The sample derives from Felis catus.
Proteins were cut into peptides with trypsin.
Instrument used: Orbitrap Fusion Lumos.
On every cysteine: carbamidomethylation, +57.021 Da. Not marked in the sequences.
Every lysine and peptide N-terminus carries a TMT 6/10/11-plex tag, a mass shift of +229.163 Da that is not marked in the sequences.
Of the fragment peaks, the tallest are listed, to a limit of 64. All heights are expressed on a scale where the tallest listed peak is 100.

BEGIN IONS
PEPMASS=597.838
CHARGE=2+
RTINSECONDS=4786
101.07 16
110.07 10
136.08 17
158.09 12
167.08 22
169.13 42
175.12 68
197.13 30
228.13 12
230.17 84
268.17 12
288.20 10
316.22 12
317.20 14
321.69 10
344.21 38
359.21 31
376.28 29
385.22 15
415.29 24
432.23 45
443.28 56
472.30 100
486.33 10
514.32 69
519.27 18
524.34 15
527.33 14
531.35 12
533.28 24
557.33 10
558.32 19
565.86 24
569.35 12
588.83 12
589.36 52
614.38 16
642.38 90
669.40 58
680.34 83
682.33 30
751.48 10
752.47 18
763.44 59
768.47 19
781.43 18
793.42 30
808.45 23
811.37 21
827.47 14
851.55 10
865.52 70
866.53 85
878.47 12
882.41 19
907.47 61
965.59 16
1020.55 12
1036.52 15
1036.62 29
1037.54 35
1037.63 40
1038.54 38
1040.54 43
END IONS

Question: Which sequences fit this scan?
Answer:
1. SDTFINLR (firm)

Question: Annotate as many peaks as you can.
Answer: 175.12: y1, 288.20: y2, 763.44: y6, 878.47: y7, 317.20: b1, 432.23: b2, 533.28: b3, 680.34: b4, 793.42: b5, 907.47: b6, 1020.55: b7, 158.09: y1-NH3, 385.22: y3-NH3, 588.83: precursor-H2O++, 230.17: tag ion

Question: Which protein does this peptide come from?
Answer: Calpain-2 catalytic subunit (CAPN2, A0ABI7WJN4), residues 462 to 469.

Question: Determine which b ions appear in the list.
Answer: b1, b2, b3, b4, b5, b6 and b7.